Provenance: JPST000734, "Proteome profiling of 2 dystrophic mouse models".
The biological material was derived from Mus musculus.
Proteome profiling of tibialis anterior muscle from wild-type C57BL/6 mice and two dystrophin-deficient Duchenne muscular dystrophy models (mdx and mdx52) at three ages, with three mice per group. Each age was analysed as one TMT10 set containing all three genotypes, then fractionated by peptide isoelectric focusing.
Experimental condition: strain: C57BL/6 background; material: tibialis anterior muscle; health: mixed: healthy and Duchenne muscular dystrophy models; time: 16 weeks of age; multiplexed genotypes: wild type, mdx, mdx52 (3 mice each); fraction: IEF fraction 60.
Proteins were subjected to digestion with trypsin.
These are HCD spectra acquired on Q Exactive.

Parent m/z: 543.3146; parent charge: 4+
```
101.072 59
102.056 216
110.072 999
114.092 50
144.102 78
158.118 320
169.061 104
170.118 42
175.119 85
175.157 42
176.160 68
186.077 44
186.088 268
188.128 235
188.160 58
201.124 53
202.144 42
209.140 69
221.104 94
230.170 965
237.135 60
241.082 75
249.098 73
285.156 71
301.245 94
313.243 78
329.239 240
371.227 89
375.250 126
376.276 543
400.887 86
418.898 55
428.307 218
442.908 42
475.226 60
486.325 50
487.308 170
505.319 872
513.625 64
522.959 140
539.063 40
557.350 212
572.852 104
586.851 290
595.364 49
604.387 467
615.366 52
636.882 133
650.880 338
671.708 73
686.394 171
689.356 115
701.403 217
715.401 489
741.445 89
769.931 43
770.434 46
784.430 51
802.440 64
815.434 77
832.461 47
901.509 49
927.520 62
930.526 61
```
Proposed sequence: (+229.16)-VVEEEK(+229.16)QEHVEK(+229.16), 99%
Chemical formula: C87[13C]12H163N20[15N]3O30
Mass error: +2.0 ppm
Bond coverage: 11 of 11
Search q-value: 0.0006
Precursor neutral mass: 2169.229 Da
Ion assignments: 376.276 is y1, 505.319 is y2, 604.387 is y3, 741.445 is y4, 371.227 is y4^2+, 329.239 is b1, 428.307 is b2, 557.350 is b3, 686.394 is b4, 815.434 is b5, 586.851 is b6^2+, 650.880 is b7^2+, 715.401 is b8^2+, 522.959 is b9^3+, 487.308 is y2-H2O, 301.245 is a1, 209.140 is HV-CO internal, 237.135 is HV internal, 486.325 is K(+229.16)Q internal, 615.366 is EK(+229.16)Q internal, 101.072 is Q immonium, 102.056 is E immonium, 110.072 is H immonium, 230.170 is cleaved tag